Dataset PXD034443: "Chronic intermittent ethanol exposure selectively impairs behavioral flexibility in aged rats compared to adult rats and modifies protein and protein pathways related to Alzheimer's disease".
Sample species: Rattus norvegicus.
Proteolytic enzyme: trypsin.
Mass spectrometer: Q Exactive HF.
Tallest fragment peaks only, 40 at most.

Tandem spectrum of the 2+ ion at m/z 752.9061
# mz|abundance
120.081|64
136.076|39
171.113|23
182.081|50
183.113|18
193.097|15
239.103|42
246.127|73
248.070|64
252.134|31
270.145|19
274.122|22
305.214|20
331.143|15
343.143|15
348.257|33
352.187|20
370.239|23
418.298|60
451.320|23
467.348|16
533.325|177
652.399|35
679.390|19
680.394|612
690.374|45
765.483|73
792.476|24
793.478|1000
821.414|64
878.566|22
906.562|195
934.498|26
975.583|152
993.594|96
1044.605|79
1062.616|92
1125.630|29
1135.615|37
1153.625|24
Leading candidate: [TMTpro]-LDFLLSC[Carbamidomethyl]IGY [99%]
Modifications: a TMTpro tag on the N-terminus and carbamidomethylation on C7
Monoisotopic mass: 1503.7968 Da
Mass error: +0.6 ppm
Share of listed intensity explained: 84%
Bonds covered: 9 of 9
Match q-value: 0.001
Protein: Sodium-dependent proline transporter (Slc6a7, P28573)
Location: 44-53
Species: Rattus norvegicus
Fragment ions: 120.081 -> imm. F, 136.076 -> imm. Y, 171.113 -> IG internal, 182.081 -> y1, 239.103 -> y2, 246.127 -> C[Carbamidomethyl]I-CO internal, 248.070 -> SC[Carbamidomethyl] internal, 274.122 -> C[Carbamidomethyl]I internal, 305.214 -> cleaved tag, 331.143 -> C[Carbamidomethyl]IG internal, 352.187 -> y3, 418.298 -> b1, 533.325 -> b2, 652.399 -> a3, 680.394 -> b3, 765.483 -> a4, 793.478 -> b4, 878.566 -> a5, 906.562 -> b5, 975.583 -> b6-H2O, 993.594 -> b6, 1125.630 -> a7, 1135.615 -> b7-H2O, 1153.625 -> b7